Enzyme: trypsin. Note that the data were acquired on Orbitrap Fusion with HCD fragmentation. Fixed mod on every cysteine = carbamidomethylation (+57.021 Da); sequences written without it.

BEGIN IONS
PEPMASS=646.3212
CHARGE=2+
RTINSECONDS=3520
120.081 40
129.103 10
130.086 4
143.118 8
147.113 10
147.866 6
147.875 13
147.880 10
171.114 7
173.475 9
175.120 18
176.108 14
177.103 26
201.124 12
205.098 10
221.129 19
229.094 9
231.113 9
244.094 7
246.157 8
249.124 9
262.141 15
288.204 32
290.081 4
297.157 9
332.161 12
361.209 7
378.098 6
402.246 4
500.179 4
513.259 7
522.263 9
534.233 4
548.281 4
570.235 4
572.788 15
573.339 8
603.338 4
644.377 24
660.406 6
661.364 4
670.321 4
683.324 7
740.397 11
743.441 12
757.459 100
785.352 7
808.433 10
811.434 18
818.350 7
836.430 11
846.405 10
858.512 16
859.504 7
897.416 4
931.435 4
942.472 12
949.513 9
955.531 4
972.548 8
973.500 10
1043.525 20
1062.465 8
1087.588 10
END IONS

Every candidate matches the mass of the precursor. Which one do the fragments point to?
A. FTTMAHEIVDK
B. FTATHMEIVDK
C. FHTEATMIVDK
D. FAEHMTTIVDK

A. Matched ions (b and y): 13 for A, 10 for B, 6 for C and 6 for D.

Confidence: 0.99
Fragment assignments: {"immonium F": 120.081, "y9": 1043.525, "a2": 221.129, "y7": 811.434, "y2": 262.141, "y10++": 572.788, "y8": 942.472, "b3-H2O": 332.161, "y6": 740.397, "y1-H2O": 129.103, "y1": 147.113, "y9++": 522.263, "b2": 249.124, "b2-H2O": 231.113, "y3": 361.209, "b7": 818.350, "y9-H2O++": 513.259, "b8": 931.435, "y5": 603.338, "y1-NH3": 130.086, "b5-H2O": 534.233}
Likely also present: GFNNTPTSLLAR/2 at m/z 645.84, with y1 175.120, b2 205.098, y2 246.157, y6 660.406, y7 757.459, y8 858.512, y9 972.548